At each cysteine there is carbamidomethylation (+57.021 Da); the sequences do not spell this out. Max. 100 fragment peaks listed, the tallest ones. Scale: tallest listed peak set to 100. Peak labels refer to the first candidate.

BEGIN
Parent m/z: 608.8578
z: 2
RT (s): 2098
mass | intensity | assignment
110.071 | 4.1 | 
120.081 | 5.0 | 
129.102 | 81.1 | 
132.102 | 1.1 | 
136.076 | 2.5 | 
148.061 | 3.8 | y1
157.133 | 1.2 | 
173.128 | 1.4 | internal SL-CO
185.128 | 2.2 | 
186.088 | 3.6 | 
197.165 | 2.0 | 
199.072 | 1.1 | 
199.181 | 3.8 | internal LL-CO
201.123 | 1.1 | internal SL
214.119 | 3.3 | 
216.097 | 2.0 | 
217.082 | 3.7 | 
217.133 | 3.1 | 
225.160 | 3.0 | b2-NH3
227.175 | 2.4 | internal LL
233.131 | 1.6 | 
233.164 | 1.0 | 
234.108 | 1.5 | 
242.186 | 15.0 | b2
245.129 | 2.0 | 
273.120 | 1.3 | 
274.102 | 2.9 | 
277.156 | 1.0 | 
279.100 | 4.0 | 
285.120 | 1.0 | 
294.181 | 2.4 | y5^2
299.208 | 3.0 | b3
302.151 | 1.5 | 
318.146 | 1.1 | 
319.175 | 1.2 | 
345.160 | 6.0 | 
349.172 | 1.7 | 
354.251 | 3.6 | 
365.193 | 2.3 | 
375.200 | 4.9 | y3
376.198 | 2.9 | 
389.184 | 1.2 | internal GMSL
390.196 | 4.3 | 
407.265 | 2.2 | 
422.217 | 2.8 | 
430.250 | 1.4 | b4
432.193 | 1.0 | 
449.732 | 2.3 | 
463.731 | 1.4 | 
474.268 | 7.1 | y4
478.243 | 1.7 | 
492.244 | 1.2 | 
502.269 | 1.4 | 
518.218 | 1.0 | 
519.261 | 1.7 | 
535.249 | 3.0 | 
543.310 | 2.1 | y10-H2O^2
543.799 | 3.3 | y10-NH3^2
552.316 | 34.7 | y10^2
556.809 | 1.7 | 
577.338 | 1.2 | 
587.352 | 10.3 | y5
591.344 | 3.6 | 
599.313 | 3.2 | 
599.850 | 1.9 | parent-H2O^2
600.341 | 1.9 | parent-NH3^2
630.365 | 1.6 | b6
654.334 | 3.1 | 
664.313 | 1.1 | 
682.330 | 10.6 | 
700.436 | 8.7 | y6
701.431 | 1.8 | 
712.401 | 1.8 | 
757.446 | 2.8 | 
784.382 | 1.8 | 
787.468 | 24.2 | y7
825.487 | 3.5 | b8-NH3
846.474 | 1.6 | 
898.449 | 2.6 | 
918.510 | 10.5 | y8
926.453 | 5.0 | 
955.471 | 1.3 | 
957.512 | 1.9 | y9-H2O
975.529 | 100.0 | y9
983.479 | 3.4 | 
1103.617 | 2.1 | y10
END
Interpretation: LKGMSLLVRAE (very high)
Theoretical neutral mass: 1215.7009 Da | Precursor error: +0.1 ppm | Residues the ladder does not order: R9-A10

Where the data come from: Dissociation method: HCD. No biological sample was used; the peptides were synthesised.